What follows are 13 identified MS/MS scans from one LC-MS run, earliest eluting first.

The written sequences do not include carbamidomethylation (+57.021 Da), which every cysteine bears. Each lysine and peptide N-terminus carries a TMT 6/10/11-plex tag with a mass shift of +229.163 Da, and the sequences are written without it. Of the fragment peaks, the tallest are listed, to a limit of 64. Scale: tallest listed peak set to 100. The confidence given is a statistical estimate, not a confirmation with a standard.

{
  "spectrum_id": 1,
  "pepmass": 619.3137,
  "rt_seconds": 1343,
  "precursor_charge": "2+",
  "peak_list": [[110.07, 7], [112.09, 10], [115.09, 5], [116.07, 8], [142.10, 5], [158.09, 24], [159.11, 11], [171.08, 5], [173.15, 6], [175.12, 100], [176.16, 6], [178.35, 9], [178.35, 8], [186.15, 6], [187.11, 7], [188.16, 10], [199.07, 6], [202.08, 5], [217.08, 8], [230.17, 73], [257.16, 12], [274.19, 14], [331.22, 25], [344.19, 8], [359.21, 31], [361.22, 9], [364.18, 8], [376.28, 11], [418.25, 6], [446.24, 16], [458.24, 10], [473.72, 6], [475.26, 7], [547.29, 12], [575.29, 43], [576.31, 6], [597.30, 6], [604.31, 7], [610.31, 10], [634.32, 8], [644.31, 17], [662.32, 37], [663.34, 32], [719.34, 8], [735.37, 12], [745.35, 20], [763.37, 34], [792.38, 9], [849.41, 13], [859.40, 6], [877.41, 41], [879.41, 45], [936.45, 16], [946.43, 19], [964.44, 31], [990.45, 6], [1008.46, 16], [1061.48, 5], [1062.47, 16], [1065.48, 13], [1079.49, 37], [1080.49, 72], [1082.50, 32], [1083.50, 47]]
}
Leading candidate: ESESTNSVR [0.99]
Elemental formula: C46[13C]4H85N14[15N]O21
Theoretical neutral mass: 1236.6149 Da
Share of listed intensity explained: 68%
Peaks accounted for: 175.12 (y1), 274.19 (y2), 361.22 (y3), 475.26 (y4), 576.31 (y5), 663.34 (y6), 792.38 (y7), 879.41 (y8), 359.21 (b1), 446.24 (b2), 575.29 (b3), 662.32 (b4), 763.37 (b5), 877.41 (b6), 964.44 (b7), 158.09 (y1-NH3), 257.16 (y2-NH3), 344.19 (y3-NH3), 458.24 (y4-NH3), 644.31 (b4-H2O), 745.35 (b5-H2O), 859.40 (b6-H2O), 946.43 (b7-H2O), 331.22 (a1), 418.25 (a2), 547.29 (a3), 634.32 (a4), 735.37 (a5), 849.41 (a6), 936.45 (a7), 610.31 (parent-H2O(2+)), 159.11 (int(SV-CO)), 187.11 (int(SV)), 199.07 (int(SE-H2O)), 202.08 (int(NS)), 217.08 (int(SE)), 112.09 (R-NH3 immonium), 230.17 (tag ion)

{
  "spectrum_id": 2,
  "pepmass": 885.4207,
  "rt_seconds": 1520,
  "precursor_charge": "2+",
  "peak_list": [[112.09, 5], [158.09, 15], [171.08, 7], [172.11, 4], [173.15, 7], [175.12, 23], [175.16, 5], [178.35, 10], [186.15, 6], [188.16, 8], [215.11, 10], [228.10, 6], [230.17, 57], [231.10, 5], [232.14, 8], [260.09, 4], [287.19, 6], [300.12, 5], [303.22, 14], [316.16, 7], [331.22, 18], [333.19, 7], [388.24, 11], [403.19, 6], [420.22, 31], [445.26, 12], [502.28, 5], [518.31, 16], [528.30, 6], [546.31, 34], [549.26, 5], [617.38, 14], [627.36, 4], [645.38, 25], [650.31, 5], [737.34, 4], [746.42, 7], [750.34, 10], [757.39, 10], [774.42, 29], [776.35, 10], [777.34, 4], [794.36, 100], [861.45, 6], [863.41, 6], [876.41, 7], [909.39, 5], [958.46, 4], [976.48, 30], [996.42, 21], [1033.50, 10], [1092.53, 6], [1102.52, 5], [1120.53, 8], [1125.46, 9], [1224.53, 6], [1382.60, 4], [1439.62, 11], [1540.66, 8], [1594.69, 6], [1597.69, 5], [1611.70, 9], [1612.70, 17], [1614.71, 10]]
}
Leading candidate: TGGTVESDGSTESTGR [0.99]
Elemental formula: C66[13C]4H117N20[15N]O32
Theoretical neutral mass: 1768.8278 Da
Share of listed intensity explained: 81%
Peaks accounted for: 175.12 (y1), 232.14 (y2), 333.19 (y3), 420.22 (y4), 549.26 (y5), 650.31 (y6), 737.34 (y7), 794.36 (y8), 909.39 (y9), 996.42 (y10), 1125.46 (y11), 1224.53 (y12), 1382.60 (y14), 1439.62 (y15), 331.22 (b1), 388.24 (b2), 445.26 (b3), 546.31 (b4), 645.38 (b5), 774.42 (b6), 861.45 (b7), 976.48 (b8), 1033.50 (b9), 1120.53 (b10), 158.09 (y1-NH3), 215.11 (y2-NH3), 316.16 (y3-NH3), 403.19 (y4-NH3), 776.35 (y8-H2O), 777.34 (y8-NH3), 528.30 (b4-H2O), 627.36 (b5-H2O), 958.46 (b8-H2O), 1102.52 (b10-H2O), 303.22 (a1), 518.31 (a4), 617.38 (a5), 746.42 (a6), 1092.53 (a10), 876.41 (parent-H2O(2+)), 231.10 (int(TE)), 260.09 (int(SDG)), 112.09 (R-NH3 immonium), 230.17 (tag ion)

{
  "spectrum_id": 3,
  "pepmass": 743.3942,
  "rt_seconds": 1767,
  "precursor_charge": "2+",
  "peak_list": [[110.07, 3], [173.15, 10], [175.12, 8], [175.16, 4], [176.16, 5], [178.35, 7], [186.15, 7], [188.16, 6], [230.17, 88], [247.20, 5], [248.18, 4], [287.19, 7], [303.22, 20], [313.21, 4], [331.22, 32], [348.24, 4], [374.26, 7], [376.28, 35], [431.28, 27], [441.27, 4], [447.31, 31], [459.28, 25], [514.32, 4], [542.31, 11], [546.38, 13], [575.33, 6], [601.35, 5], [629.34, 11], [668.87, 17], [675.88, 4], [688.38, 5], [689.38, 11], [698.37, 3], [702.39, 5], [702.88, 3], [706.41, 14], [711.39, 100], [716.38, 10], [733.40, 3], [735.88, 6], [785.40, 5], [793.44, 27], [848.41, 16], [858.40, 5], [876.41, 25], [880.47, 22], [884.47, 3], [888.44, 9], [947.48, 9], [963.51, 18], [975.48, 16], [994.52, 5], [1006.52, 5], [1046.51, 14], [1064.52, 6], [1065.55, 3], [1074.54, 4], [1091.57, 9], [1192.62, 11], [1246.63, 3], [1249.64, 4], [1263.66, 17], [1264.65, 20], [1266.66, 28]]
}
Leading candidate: TQM[Oxidation]SSCVAK [0.99]
Elemental formula: C55[13C]8H110N14[15N]2O20S2
Theoretical neutral mass: 1484.7733 Da
Share of listed intensity explained: 65%
Peaks accounted for: 376.28 (y1), 447.31 (y2), 546.38 (y3), 706.41 (y4), 793.44 (y5), 880.47 (y6), 331.22 (b1), 459.28 (b2), 689.38 (y4-NH3), 963.51 (y7-CH4SO), 1091.57 (y8-CH4SO), 441.27 (b2-H2O), 542.31 (b3-CH4SO), 629.34 (b4-CH4SO), 716.38 (b5-CH4SO), 876.41 (b6-CH4SO), 975.48 (b7-CH4SO), 1046.51 (b8-CH4SO), 303.22 (a1), 431.28 (a2), 711.39 (parent-CH4SO(2+)), 230.17 (tag ion)

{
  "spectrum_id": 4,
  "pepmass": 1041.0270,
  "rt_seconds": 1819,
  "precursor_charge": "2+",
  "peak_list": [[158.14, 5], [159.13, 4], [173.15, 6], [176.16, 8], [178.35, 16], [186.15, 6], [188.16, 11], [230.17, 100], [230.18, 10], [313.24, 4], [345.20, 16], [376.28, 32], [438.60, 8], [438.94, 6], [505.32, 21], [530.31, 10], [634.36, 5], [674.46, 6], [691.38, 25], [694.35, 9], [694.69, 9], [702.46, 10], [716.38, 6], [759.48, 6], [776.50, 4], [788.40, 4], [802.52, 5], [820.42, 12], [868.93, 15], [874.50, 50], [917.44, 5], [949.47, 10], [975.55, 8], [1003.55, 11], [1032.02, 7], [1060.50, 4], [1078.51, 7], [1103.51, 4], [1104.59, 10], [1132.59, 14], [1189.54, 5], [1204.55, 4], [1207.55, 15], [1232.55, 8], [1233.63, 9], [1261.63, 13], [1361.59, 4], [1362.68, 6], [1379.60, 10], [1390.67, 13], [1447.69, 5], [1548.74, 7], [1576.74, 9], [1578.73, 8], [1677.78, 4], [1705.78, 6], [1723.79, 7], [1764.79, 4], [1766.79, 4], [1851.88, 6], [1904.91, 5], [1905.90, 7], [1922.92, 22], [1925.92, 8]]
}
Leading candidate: DKGDEEEEGEEK [0.99]
Elemental formula: C78[13C]12H144N17[15N]3O35
Theoretical neutral mass: 2080.0417 Da
Share of listed intensity explained: 69%
Peaks accounted for: 376.28 (y1), 505.32 (y2), 634.36 (y3), 691.38 (y4), 820.42 (y5), 949.47 (y6), 1078.51 (y7), 1207.55 (y8), 1379.60 (y10), 868.93 (y11(2+)), 345.20 (b1), 702.46 (b2), 759.48 (b3), 874.50 (b4), 1003.55 (b5), 1132.59 (b6), 1261.63 (b7), 1390.67 (b8), 1447.69 (b9), 1576.74 (b10), 1705.78 (b11), 1060.50 (y7-H2O), 1189.54 (y8-H2O), 1361.59 (y10-H2O), 674.46 (a2), 975.55 (a5), 1104.59 (a6), 1233.63 (a7), 1362.68 (a8), 1548.74 (a10), 1677.78 (a11), 1032.02 (parent-H2O(2+)), 530.31 (int(KGD)), 230.17 (tag ion)

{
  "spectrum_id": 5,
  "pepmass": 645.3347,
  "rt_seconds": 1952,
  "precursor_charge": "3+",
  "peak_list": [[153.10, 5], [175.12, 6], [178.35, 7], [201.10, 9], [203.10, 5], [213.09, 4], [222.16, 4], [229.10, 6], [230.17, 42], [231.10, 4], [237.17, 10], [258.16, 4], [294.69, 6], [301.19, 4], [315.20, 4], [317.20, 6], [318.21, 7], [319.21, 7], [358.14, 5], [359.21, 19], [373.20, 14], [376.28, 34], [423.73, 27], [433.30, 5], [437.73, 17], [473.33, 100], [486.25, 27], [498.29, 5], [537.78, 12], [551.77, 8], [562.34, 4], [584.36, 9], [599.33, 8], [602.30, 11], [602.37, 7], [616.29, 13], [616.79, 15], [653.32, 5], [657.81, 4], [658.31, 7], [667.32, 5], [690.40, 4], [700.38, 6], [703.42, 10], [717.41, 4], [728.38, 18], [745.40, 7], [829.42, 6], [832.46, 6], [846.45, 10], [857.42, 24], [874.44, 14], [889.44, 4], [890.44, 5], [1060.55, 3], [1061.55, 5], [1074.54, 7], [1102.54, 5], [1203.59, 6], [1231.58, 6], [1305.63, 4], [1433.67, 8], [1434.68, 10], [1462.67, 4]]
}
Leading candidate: ERTEEPMETEPK [0.99]
Elemental formula: C76[13C]8H138N18[15N]2O29S
Theoretical neutral mass: 1932.9868 Da
Share of listed intensity explained: 74%
Peaks accounted for: 376.28 (y1), 473.33 (y2), 237.17 (y2(2+)), 602.37 (y3), 703.42 (y4), 832.46 (y5), 1060.55 (y7), 359.21 (b1), 258.16 (b2(2+)), 745.40 (b4), 373.20 (b4(2+)), 874.44 (b5), 437.73 (b5(2+)), 486.25 (b6(2+)), 1102.54 (b7), 551.77 (b7(2+)), 1231.58 (b8), 616.29 (b8(2+)), 584.36 (y3-H2O), 498.29 (b2-NH3), 599.33 (b3-NH3), 728.38 (b4-NH3), 857.42 (b5-NH3), 657.81 (b9-H2O(2+)), 717.41 (a4), 846.45 (a5), 1074.54 (a7), 1203.59 (a8), 201.10 (int(PM-CO)), 203.10 (int(TE-CO)), 213.09 (int(TE-H2O)), 229.10 (int(PM)), 231.10 (int(TE)), 358.14 (int(EPM)), 230.17 (tag ion), 616.79 (b8(2+)+i), 658.31 (b9-H2O(2+)+i)

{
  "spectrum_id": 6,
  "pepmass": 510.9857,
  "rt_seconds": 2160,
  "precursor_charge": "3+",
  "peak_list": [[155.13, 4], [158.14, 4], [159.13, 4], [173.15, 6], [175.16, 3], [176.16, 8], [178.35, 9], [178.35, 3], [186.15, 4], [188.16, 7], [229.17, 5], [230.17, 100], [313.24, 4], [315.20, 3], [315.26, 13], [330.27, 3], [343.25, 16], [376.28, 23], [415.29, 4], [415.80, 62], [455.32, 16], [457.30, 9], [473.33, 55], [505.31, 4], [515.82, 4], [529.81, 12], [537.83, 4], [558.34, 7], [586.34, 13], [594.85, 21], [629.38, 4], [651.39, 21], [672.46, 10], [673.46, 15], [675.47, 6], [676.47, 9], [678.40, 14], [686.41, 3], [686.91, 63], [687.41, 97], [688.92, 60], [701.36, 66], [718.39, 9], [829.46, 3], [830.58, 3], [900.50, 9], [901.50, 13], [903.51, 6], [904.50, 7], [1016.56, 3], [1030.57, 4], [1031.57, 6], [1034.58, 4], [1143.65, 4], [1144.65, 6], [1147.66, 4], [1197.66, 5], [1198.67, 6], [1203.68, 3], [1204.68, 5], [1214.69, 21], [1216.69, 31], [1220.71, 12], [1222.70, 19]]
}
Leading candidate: LNEDKPK [0.99]
Elemental formula: C60[13C]12H122N13[15N]3O19
Theoretical neutral mass: 1529.9386 Da
Share of listed intensity explained: 43%
Peaks accounted for: 376.28 (y1), 473.33 (y2), 830.58 (y3), 415.80 (y3(2+)), 537.83 (y5(2+)), 594.85 (y6(2+)), 343.25 (b1), 457.30 (b2), 586.34 (b3), 701.36 (b4), 529.81 (b5(2+)), 455.32 (y2-H2O), 315.26 (a1), 558.34 (a3), 505.31 (parent-NH3(3+)), 230.17 (tag ion)

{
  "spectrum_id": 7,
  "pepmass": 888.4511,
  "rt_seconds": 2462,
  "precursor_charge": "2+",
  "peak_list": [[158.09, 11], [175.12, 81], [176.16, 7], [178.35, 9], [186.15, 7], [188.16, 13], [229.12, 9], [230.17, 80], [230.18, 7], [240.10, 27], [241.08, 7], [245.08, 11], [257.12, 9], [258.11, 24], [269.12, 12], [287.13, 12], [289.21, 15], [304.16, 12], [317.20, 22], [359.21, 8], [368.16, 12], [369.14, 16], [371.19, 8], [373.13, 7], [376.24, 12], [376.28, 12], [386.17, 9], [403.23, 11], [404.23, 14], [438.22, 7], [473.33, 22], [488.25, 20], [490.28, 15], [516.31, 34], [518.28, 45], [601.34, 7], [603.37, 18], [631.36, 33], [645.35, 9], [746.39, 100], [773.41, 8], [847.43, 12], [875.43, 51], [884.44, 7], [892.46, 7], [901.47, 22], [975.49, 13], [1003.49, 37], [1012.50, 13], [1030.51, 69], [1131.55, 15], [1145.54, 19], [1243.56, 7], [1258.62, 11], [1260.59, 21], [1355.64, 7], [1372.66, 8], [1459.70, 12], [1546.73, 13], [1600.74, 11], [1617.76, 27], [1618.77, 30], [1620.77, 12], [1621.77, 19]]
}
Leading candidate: SSNLDEQQELVER [0.99]
Elemental formula: C70[13C]4H123N20[15N]O29
Theoretical neutral mass: 1774.8900 Da
Share of listed intensity explained: 77%
Peaks accounted for: 175.12 (y1), 304.16 (y2), 403.23 (y3), 516.31 (y4), 645.35 (y5), 773.41 (y6), 901.47 (y7), 1030.51 (y8), 1145.54 (y9), 1258.62 (y10), 1372.66 (y11), 1459.70 (y12), 317.20 (b1), 404.23 (b2), 518.28 (b3), 631.36 (b4), 746.39 (b5), 875.43 (b6), 1003.49 (b7), 1131.55 (b8), 1260.59 (b9), 158.09 (y1-NH3), 287.13 (y2-NH3), 884.44 (y7-NH3), 1012.50 (y8-H2O), 1243.56 (b9-NH3), 289.21 (a1), 376.24 (a2), 490.28 (a3), 603.37 (a4), 847.43 (a6), 975.49 (a7), 229.12 (int(LD)), 240.10 (int(EQ-H2O)), 245.08 (int(DE)), 257.12 (int(QQ)), 258.11 (int(EQ)), 368.16 (int(EQQ-H2O)), 371.19 (int(QEL)), 373.13 (int(DEQ)), 386.17 (int(EQQ)), 230.17 (tag ion)

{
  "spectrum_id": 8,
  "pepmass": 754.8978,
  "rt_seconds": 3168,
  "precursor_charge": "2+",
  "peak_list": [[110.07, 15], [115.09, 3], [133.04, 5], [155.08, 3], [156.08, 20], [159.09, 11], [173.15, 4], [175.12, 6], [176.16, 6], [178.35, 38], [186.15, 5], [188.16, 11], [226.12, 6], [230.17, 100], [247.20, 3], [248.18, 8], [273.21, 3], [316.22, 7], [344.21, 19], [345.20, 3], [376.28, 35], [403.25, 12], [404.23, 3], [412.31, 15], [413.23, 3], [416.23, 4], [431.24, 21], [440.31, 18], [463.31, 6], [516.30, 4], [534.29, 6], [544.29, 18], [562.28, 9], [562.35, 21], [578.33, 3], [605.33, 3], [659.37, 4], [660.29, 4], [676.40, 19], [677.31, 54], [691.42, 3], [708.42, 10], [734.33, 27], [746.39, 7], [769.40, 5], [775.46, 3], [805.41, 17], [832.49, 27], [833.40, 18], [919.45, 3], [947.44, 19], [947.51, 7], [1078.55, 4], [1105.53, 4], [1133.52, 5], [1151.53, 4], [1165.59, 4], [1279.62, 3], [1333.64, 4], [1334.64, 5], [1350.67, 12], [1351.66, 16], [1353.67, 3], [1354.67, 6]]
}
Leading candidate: NSMDGVNWK [0.99]
Elemental formula: C60[13C]8H107N15[15N]2O19S
Theoretical neutral mass: 1507.7859 Da
Share of listed intensity explained: 62%
Peaks accounted for: 376.28 (y1), 562.35 (y2), 676.40 (y3), 775.46 (y4), 832.49 (y5), 947.51 (y6), 1078.55 (y7), 1165.59 (y8), 344.21 (b1), 431.24 (b2), 562.28 (b3), 677.31 (b4), 734.33 (b5), 833.40 (b6), 947.44 (b7), 1133.52 (b8), 659.37 (y3-NH3), 413.23 (b2-H2O), 660.29 (b4-NH3), 316.22 (a1), 403.25 (a2), 534.29 (a3), 805.41 (a6), 919.45 (a7), 1105.53 (a8), 746.39 (parent-NH3(2+)), 159.09 (W immonium), 230.17 (tag ion)

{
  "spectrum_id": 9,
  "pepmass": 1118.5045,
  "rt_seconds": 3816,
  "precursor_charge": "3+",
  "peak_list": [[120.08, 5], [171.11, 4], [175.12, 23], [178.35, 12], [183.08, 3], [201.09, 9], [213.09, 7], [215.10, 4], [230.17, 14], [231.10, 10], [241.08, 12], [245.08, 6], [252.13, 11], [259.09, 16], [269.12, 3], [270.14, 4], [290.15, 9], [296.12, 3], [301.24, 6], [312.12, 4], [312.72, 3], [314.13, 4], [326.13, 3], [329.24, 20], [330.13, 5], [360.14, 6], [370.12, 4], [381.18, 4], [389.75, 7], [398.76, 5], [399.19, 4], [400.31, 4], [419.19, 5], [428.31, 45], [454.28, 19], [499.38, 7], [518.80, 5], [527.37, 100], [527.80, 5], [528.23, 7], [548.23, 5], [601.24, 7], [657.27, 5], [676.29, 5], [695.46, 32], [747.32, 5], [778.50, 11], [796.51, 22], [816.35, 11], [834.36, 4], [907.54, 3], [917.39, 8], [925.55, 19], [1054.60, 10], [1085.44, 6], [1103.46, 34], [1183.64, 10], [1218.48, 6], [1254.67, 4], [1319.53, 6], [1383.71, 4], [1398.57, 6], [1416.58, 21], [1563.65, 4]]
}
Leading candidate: VVVPATEEEAEVDEFPTDGEM[Oxidation]SAQEEDR [0.99]
Elemental formula: C137[13C]4H218N33[15N]O58S
Theoretical neutral mass: 3352.4979 Da
Share of listed intensity explained: 86%
Peaks accounted for: 175.12 (y1), 290.15 (y2), 419.19 (y3), 548.23 (y4), 676.29 (y5), 747.32 (y6), 834.36 (y7), 329.24 (b1), 428.31 (b2), 527.37 (b3), 695.46 (b5), 796.51 (b6), 925.55 (b7), 1054.60 (b8), 1183.64 (b9), 1254.67 (b10), 1383.71 (b11), 816.35 (y7-H2O), 917.39 (y8-CH4SO), 1103.46 (y10-CH4SO), 1218.48 (y11-CH4SO), 1319.53 (y12-CH4SO), 1416.58 (y13-CH4SO), 1563.65 (y14-CH4SO), 778.50 (b6-H2O), 907.54 (b7-H2O), 301.24 (a1), 400.31 (a2), 499.38 (a3), 183.08 (int(EA-H2O)), 201.09 (int(EA)), 213.09 (int(TE-H2O)), 215.10 (int(VD)), 231.10 (int(TE)), 241.08 (int(EE-H2O)), 245.08 (int(DE)), 252.13 (int(PAT-H2O)), 259.09 (int(EE)), 270.14 (int(PAT)), 296.12 (int(PTD-H2O)), 312.12 (int(EEA-H2O)), 314.13 (int(PTD)), 330.13 (int(EEA)), 360.14 (int(TEE)), 399.19 (int(PATE)), 528.23 (int(PATEE)), 657.27 (int(PATEEE)), 120.08 (F immonium), 230.17 (tag ion)

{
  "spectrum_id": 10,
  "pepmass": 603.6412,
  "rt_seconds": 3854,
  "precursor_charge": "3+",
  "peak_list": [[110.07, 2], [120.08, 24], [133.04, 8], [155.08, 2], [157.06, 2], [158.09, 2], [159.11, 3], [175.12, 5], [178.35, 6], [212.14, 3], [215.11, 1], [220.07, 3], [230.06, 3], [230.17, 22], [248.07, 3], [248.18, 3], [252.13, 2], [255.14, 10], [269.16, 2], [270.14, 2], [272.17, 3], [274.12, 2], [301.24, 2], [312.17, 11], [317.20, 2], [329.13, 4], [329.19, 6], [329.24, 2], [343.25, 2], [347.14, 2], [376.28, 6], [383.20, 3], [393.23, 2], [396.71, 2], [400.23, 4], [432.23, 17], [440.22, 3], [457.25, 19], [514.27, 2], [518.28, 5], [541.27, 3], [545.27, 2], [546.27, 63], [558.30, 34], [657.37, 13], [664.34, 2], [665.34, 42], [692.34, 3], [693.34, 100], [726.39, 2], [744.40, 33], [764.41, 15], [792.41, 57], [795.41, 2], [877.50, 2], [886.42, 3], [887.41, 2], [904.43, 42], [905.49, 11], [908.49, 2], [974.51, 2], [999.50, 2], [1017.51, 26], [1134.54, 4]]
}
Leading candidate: SDNFVICSVTGAGPR [0.99]
Elemental formula: C74[13C]4H126N21[15N]O25S
Theoretical neutral mass: 1807.9090 Da
Share of listed intensity explained: 92%
Peaks accounted for: 175.12 (y1), 272.17 (y2), 329.19 (y3), 400.23 (y4), 457.25 (y5), 558.30 (y6), 657.37 (y7), 744.40 (y8), 904.43 (y9), 1017.51 (y10), 317.20 (b1), 432.23 (b2), 546.27 (b3), 693.34 (b4), 792.41 (b5), 905.49 (b6), 158.09 (y1-NH3), 255.14 (y2-NH3), 312.17 (y3-NH3), 383.20 (y4-NH3), 440.22 (y5-NH3), 541.27 (y6-NH3), 726.39 (y8-H2O), 886.42 (y9-H2O), 887.41 (y9-NH3), 999.50 (y10-H2O), 1134.54 (b8-H2O), 518.28 (a3), 665.34 (a4), 764.41 (a5), 877.50 (a6), 155.08 (int(GP)), 220.07 (int(CS-CO)), 230.06 (int(CS-H2O)), 248.07 (int(CS)), 274.12 (int(IC)), 329.13 (int(CSV-H2O)), 347.14 (int(CSV)), 120.08 (F immonium), 133.04 (C(cam) immonium), 230.17 (tag ion)

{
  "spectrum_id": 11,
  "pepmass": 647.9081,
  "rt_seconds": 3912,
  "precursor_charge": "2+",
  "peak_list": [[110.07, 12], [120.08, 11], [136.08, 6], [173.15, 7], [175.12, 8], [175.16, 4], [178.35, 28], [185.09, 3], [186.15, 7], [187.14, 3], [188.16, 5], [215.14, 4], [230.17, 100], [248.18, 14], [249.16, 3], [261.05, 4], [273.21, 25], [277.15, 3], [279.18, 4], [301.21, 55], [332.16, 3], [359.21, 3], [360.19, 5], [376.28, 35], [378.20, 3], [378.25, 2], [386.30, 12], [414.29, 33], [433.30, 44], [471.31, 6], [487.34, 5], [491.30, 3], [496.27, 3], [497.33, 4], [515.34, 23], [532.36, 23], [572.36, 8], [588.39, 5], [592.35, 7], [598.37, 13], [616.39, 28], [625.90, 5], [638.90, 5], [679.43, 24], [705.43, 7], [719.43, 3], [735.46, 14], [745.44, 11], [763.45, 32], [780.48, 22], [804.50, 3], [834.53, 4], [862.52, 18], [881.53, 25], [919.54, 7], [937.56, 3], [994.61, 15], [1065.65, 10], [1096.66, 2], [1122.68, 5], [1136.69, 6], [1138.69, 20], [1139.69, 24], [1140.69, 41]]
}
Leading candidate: ALTTFVGK [0.99]
Elemental formula: C55[13C]8H105N11[15N]2O15
Theoretical neutral mass: 1293.8062 Da
Share of listed intensity explained: 68%
Peaks accounted for: 376.28 (y1), 433.30 (y2), 532.36 (y3), 679.43 (y4), 780.48 (y5), 881.53 (y6), 994.61 (y7), 301.21 (b1), 414.29 (b2), 515.34 (b3), 616.39 (b4), 763.45 (b5), 862.52 (b6), 919.54 (b7), 497.33 (b3-H2O), 598.37 (b4-H2O), 745.44 (b5-H2O), 273.21 (a1), 386.30 (a2), 487.34 (a3), 588.39 (a4), 735.46 (a5), 834.53 (a6), 638.90 (parent-H2O(2+)), 187.14 (int(LT-CO)), 215.14 (int(LT)), 120.08 (F immonium), 230.17 (tag ion)

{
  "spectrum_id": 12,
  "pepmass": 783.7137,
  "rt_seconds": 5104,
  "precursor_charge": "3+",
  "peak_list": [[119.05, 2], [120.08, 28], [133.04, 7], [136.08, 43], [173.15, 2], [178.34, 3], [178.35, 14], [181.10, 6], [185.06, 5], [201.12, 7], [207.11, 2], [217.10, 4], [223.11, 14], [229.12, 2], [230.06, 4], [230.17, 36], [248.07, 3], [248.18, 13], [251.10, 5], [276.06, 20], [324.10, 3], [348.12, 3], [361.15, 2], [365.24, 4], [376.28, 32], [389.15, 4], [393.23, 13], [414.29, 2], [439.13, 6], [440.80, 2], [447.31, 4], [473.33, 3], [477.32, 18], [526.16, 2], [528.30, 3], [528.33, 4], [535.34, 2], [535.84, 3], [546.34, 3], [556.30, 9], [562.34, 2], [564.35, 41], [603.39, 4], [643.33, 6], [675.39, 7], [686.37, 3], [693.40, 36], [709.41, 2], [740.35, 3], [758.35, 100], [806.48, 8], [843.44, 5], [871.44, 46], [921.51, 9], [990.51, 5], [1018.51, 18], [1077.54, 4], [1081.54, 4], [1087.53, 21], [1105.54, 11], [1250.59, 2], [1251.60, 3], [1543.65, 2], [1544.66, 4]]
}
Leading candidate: YYSDLFSYCDIESTK [0.99]
Elemental formula: C101[13C]8H159N19[15N]2O34S
Theoretical neutral mass: 2348.1288 Da
Share of listed intensity explained: 87%
Peaks accounted for: 376.28 (y1), 477.32 (y2), 564.35 (y3), 693.40 (y4), 806.48 (y5), 921.51 (y6), 1081.54 (y7), 393.23 (b1), 556.30 (b2), 643.33 (b3), 758.35 (b4), 871.44 (b5), 1018.51 (b6), 1105.54 (b7), 1543.65 (b10), 546.34 (y3-H2O), 675.39 (y4-H2O), 740.35 (b4-H2O), 1087.53 (b7-H2O), 1250.59 (b8-H2O), 365.24 (a1), 528.30 (a2), 843.44 (a5), 990.51 (a6), 1077.54 (a7), 201.12 (int(DL-CO)), 223.11 (int(YS-CO)), 229.12 (int(DL)), 248.07 (int(CD-CO)), 251.10 (int(YS)), 276.06 (int(CD)), 324.10 (int(YC)), 389.15 (int(CDI)), 439.13 (int(YCD)), 526.16 (int(SYCD)), 120.08 (F immonium), 133.04 (C(cam) immonium), 136.08 (Y immonium), 230.17 (tag ion), 1251.60 (b8-H2O+i), 1544.66 (b10+i)

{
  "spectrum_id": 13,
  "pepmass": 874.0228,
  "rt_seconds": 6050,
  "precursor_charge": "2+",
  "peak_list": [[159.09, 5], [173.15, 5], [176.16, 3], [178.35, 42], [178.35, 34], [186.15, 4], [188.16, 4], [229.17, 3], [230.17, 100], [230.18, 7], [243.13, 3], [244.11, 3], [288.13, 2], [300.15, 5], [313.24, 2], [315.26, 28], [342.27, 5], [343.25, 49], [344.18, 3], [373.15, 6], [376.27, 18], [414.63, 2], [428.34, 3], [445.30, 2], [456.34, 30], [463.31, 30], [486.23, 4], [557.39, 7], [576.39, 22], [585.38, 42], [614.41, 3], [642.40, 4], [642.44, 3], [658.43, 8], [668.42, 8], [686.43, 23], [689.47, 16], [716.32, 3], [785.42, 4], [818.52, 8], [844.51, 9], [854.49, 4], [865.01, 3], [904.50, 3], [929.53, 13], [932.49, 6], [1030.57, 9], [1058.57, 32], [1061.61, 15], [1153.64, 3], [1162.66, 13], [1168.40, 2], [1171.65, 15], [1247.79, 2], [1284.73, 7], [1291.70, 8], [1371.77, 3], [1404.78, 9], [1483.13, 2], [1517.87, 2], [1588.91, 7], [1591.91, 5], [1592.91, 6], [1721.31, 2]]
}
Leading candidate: ILETWGELLSK [0.99]
Elemental formula: C76[13C]8H137N15[15N]2O22
Theoretical neutral mass: 1746.0333 Da
Share of listed intensity explained: 76%
Peaks accounted for: 376.27 (y1), 463.31 (y2), 576.39 (y3), 689.47 (y4), 818.52 (y5), 1061.61 (y7), 1162.66 (y8), 1291.70 (y9), 1404.78 (y10), 343.25 (b1), 456.34 (b2), 585.38 (b3), 686.43 (b4), 929.53 (b6), 1058.57 (b7), 1171.65 (b8), 1284.73 (b9), 1371.77 (b10), 445.30 (y2-H2O), 668.42 (b4-H2O), 854.49 (b5-H2O), 1153.64 (b8-H2O), 315.26 (a1), 428.34 (a2), 557.39 (a3), 658.43 (a4), 1030.57 (a7), 865.01 (parent-H2O(2+)), 243.13 (int(LE)), 244.11 (int(WG)), 288.13 (int(TW)), 300.15 (int(GEL)), 344.18 (int(LET)), 373.15 (int(WGE)), 486.23 (int(WGEL)), 159.09 (W immonium), 230.17 (tag ion)

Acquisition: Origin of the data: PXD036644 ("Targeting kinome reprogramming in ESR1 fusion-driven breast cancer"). The study's record names Homo sapiens and Mus musculus. Sample details: material: patient-derived xenograft tumor; clinical group: ER-positive breast cancer; fraction: 04. Digest: trypsin. Acquisition: HCD on LTQ Orbitrap.